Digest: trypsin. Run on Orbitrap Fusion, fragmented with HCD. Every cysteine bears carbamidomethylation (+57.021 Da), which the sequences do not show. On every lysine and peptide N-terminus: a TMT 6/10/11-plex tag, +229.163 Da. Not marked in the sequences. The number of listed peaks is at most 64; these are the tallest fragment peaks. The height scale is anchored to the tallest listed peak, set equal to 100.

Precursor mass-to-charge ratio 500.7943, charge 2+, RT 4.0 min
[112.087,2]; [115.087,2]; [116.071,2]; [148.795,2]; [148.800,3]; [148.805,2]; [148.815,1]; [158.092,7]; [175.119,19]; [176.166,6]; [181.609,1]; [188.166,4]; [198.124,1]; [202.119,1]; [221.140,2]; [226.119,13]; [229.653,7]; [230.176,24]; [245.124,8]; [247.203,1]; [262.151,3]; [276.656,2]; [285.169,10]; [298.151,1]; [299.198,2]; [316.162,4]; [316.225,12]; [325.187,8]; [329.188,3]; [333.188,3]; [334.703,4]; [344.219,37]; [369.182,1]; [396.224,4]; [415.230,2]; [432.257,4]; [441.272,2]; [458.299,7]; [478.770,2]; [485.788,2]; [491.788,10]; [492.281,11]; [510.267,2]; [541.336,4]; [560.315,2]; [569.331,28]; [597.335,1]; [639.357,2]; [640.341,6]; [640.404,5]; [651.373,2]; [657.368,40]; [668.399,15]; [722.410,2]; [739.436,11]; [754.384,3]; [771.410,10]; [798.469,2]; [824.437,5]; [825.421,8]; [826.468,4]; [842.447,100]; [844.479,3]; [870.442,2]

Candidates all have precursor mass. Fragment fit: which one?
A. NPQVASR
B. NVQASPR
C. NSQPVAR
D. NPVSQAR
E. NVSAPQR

Final answer: A, NPQVASR. Match counts for b and y ions: 10 for A, 5 for B, 5 for C, 7 for D and 5 for E.

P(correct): 99%
Fragment annotation: 112.087 is immonium R-NH3; 158.092 is y1-NH3; 175.119 is y1; 198.124 is internal PQ-CO; 226.119 is internal PQ; 245.124 is y2-NH3; 262.151 is y2; 316.162 is y3-NH3; 325.187 is internal PQV; 329.188 is y6^2; 333.188 is y3; 396.224 is internal PQVA; 415.230 is y4-NH3; 432.257 is y4; 491.788 is p-H2O^2; 492.281 is p-NH3^2; 560.315 is y5; 639.357 is y6-H2O; 640.341 is y6-NH3; 651.373 is b4-NH3; 657.368 is y6; 668.399 is b4; 722.410 is b5-NH3; 739.436 is b5; 798.469 is a6; 826.468 is b6